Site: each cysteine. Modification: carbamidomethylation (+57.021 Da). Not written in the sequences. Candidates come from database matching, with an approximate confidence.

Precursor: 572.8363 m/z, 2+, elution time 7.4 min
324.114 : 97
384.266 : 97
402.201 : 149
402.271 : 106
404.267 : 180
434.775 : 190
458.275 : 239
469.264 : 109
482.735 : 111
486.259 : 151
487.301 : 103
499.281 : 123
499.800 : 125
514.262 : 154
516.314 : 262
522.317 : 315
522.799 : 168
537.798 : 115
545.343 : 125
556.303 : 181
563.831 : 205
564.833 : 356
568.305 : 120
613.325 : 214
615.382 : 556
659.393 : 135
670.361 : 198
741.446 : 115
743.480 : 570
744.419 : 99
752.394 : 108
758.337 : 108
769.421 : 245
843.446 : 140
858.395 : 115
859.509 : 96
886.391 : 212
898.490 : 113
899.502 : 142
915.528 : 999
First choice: TKGN[Deamidated]KVNVGVK, very high, 98%
Formula: C49H89N15O16; Precursor mass error: -2.7 ppm; Share of listed intensity explained: 48%; Cleavages seen: 7 of 10; Precursor neutral mass: 1143.658 Da
Interpreted peaks: {"915.528": "y9", "743.480": "y7", "615.382": "y6", "522.317": "y10++", "516.314": "y5", "458.275": "y9++", "563.831": "parent-H2O++", "402.201": "b4", "899.502": "b9", "499.281": "y5-NH3", "898.490": "y9-NH3", "402.271": "y4"}

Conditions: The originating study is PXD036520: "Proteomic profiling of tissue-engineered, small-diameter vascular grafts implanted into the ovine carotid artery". Sample organism: Ovis aries. The protein sample was treated with trypsin for digestion. The spectra were recorded on timsTOF Pro.